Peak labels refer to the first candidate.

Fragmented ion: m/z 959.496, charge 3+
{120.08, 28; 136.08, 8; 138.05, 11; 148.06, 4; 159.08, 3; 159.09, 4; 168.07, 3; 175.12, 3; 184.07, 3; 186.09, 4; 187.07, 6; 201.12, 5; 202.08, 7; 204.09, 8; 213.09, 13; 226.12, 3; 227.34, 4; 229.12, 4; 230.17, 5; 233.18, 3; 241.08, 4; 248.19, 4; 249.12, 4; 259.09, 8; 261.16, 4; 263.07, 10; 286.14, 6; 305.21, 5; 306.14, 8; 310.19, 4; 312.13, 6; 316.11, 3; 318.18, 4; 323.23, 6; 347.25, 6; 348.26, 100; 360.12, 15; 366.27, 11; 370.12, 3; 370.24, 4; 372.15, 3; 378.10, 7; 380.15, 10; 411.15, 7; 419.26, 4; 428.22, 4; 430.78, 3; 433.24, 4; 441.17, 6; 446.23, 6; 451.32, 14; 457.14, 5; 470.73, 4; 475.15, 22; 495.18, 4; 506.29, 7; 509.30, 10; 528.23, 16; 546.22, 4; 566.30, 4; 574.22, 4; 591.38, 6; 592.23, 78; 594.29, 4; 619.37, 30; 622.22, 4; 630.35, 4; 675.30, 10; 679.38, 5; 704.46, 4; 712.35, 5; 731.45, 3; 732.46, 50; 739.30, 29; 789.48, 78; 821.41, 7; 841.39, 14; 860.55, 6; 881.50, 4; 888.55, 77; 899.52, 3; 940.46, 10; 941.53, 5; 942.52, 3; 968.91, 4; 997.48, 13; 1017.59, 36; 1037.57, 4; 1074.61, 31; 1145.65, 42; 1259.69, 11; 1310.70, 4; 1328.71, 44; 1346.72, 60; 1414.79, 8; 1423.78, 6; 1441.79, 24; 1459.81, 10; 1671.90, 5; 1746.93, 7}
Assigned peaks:
380.15  y3
495.18  y4
592.23  y5
739.30  y6
419.26  b1
506.29  b2
619.37  b3
732.46  b4
789.48  b5
888.55  b6
1017.59  b7
1074.61  b8
1145.65  b9
1259.69  b10
1346.72  b11
1459.81  b12
528.23  y5-CH4SO
574.22  y5-H2O
675.30  y6-CH4SO
1328.71  b11-H2O
1441.79  b12-H2O
1746.93  b15-H2O
591.38  a3
704.46  a4
860.55  a6
159.08  int(TG)
184.07  int(NS-H2O)
186.09  int(AN)
187.07  int(EG)
201.12  int(SL)
202.08  int(NS)
213.09  int(PD)
229.12  int(VE)
249.12  int(FT)
261.16  int(IF)
263.07  int(DM(ox))
286.14  int(GVE)
306.14  int(FTG)
318.18  int(GFL)
360.12  int(PDM(ox))
372.15  int(EGAN)
378.10  int(DM(ox)D)
475.15  int(PDM(ox)D)
120.08  immonium F
305.21  whole tag
Interpretation: (tmtpro)-NSLLGVEGANSIFTGFLLFPDM(ox)DV
Probability: 99%
Formula: C125[13C]7H203N27[15N]2O40S | Explained intensity: 68% | Backbone bonds with an ion: 16 of 23 | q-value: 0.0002 | Protein: Complement C1q subcomponent subunit B (C1qb, P31721) | Protein positions: 230-253 | Neutral mass: 2875.466 Da

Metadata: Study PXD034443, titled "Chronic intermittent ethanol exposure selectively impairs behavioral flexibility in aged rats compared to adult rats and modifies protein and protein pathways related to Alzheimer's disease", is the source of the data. The material is from Rattus norvegicus. Recorded for this sample: material: hippocampus; time: aged (70 weeks old at start); tmt mix: ethanol gavage and water gavage rats; fraction: 12. Cleavage enzyme: trypsin. What were the spectra measured on? Q Exactive HF.